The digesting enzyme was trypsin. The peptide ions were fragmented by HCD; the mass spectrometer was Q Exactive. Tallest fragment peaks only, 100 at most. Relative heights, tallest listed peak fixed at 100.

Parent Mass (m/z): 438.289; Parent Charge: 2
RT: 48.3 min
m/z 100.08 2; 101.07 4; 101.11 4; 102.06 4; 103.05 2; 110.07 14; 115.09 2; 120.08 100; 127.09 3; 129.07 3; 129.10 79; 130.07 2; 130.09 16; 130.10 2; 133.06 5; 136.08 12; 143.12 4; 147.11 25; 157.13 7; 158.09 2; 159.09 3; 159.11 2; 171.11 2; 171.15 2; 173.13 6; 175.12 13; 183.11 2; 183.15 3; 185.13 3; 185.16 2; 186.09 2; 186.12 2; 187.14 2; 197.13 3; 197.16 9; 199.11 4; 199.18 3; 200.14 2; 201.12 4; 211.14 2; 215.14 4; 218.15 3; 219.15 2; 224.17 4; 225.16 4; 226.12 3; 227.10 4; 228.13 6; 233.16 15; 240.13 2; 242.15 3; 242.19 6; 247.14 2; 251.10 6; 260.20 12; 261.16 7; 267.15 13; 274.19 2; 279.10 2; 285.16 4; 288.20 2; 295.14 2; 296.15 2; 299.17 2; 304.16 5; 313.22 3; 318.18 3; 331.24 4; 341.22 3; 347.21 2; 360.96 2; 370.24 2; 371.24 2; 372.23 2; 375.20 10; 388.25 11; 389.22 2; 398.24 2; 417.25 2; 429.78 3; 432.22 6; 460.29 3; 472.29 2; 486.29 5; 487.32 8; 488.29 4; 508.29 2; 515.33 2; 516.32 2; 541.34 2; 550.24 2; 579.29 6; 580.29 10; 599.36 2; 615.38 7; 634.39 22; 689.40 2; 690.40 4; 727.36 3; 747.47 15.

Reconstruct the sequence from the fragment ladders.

Neutral precursor mass: 874.563 Da, from m/z 438.289 at charge 2+.

y ions: C-terminus first, starting mass water plus a proton (19.018):
y1 147.11: +128.09 = K
y2 260.20: +113.09 = L/I
y3 331.24: +71.04 = A
y4 388.25: +57.01 = G
y5 487.32: +99.07 = V
y6 634.39: +147.07 = F
y7 747.47: +113.08 = L/I
Last y -> MH+ (whole peptide): 128.10 = K

Assigned peptide KLFVGALK, theoretical mass 874.564 Da. Caveat: nothing in these steps tells L from I.

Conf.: near certain, 99%
Annotated peaks:
101.11	a1
120.08	imm F
129.10	y1-H2O
130.09	y1-NH3
147.11	y1
224.17	b2-H2O
225.16	b2-NH3
228.13	int VGA
242.15	int GAL
242.19	b2
260.20	y2
304.16	int FVG
313.22	y3-H2O
331.24	y3
341.22	int VGAL
370.24	y4-H2O
371.24	b3-H2O
372.23	b3-NH3
375.20	int FVGA
388.25	y4
417.25	int LFVG
429.78	precursor-NH3^2
487.32	y5
599.36	b6-NH3
634.39	y6
747.47	y7